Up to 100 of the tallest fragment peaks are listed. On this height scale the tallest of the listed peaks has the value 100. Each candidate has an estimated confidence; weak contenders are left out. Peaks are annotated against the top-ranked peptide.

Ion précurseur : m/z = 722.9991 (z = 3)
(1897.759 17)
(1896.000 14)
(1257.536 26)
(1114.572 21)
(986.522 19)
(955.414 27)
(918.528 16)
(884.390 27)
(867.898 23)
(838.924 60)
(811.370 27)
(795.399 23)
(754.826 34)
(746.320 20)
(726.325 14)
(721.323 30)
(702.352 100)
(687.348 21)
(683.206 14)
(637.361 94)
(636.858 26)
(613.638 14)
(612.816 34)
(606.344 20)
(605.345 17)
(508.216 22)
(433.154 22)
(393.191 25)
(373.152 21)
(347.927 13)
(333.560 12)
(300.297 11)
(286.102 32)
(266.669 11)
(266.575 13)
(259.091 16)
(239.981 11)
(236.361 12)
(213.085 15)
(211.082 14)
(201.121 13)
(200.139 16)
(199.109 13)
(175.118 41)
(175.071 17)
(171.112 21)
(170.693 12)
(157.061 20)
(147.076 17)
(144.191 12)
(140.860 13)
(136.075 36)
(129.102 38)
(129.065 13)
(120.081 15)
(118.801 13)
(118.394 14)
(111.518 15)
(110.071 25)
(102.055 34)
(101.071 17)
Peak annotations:
y1 +R: 175.118
y3 +SM: 393.191
y4 +D: 508.216
y6 +NV: 721.323
y7 +Y: 884.390
y8 +A: 955.414
y11 +SSQ: 1257.536
y13++ +GH: 726.325
y14++ +G: 754.826
y15++ +I: 811.370
b2 +SS: 175.071
b4 +EE: 433.154
y14-NH3++: 746.320
b2-H2O: 157.061
b3-H2O: 286.102
a2: 147.076
immonium Q: 101.071
immonium E: 102.055
immonium H: 110.071
immonium Y: 136.075
Top hit: SSEELIGGHSSQAYNVDSMR
Probability correct: 99%
Also possible: none
Chemical formula: C88H139N27O35S
Mass error: +4.9 ppm
Matched intensity: 37%
Order not fixed by the main ion series: G8-H9, S10-Q12, N15-V16, S18-M19

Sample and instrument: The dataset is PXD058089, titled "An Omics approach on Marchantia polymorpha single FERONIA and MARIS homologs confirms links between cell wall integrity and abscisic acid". The sample is from Marchantia polymorpha. Sample conditions: run type: fraction series; material: thallus with rhizoids; pooled conditions: Tak-1, Tak-2, Mpfer-1, Mpmri-1; extract: strong cation exchange fractionation; fraction: SCX fraction 6. The enzyme used for digestion was trypsin. These are HCD spectra acquired on Q Exactive Plus.